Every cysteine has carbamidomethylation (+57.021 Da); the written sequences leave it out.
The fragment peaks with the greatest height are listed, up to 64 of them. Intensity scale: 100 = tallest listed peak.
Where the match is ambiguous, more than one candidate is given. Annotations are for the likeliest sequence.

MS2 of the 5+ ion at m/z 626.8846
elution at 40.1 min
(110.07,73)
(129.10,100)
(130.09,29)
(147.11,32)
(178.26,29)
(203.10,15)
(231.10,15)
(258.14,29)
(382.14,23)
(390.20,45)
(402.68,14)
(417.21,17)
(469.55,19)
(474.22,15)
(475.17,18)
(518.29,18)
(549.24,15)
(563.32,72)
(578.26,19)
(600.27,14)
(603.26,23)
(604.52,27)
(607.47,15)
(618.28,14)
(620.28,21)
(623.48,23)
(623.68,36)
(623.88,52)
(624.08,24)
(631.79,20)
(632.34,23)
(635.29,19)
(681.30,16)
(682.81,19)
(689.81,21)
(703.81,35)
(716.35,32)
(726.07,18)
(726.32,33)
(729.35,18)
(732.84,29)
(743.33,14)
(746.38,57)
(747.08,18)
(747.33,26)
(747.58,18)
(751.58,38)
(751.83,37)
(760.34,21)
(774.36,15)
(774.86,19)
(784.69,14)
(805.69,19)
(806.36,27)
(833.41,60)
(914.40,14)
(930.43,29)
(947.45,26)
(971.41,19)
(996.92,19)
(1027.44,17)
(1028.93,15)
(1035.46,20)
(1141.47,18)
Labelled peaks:
- y1 +K, 147.11
- y3 +NE, 390.20
- y4 +K, 518.29
- y5 +N, 632.34
- y6 +N, 746.38
- y7 +S, 833.41
- y7^2, 417.21
- y8 +N, 947.45
- y11^2 +SNN, 631.79
- y13^2 +TT, 732.84
- y14^2 +M(ox), 806.36
- y21^3, 805.69
- b4, 474.22
- b5 +E, 603.26
- b6 +I, 716.35
- b9^2 +HED, 549.24
- b11^2 +TA, 635.29
- b12^2 +H, 703.81
- b12^3, 469.55
- b18^2, 1035.46
- b24^3, 914.40
- y1-H2O, 129.10
- y1-NH3, 130.09
- y2-H2O, 258.14
- y6-NH3, 729.35
- y8-NH3, 930.43
- y14-CH4SO^2, 774.36
- parent-NH3^5, 623.48
- internal TT, 203.10
- internal TE, 231.10
- internal TEDE, 475.17
- immonium H, 110.07
- parent-NH3^5+i, 623.68
- parent-NH3^5+2i, 623.88
- parent-NH3^5+3i, 624.08
- y14-CH4SO^2+i, 774.86
Best hit: KTEDEIHEDTAHLM(ox)TTSNNNSNNKNEK
Estimated probability: 99%
Modifications: oxidation on M14; Elemental formula: C124H200N40O53S; Calculated mass: 3129.3905 Da; Precursor error: -1.2 ppm; Bond coverage: 17 of 26; Taxon: Saccharomyces cerevisiae; Neutral mass: 3129.387 Da

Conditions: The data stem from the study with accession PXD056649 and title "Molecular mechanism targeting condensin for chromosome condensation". The analysed material came from Saccharomyces cerevisiae. Sample conditions: material: recombinant full-length Sgo1 with condensin holo-complex; treatment: BS3 crosslinking; extract: gel band, GluC then trypsin digest. Proteins were digested with trypsin. For these measurements the instrument was Orbitrap Fusion Lumos.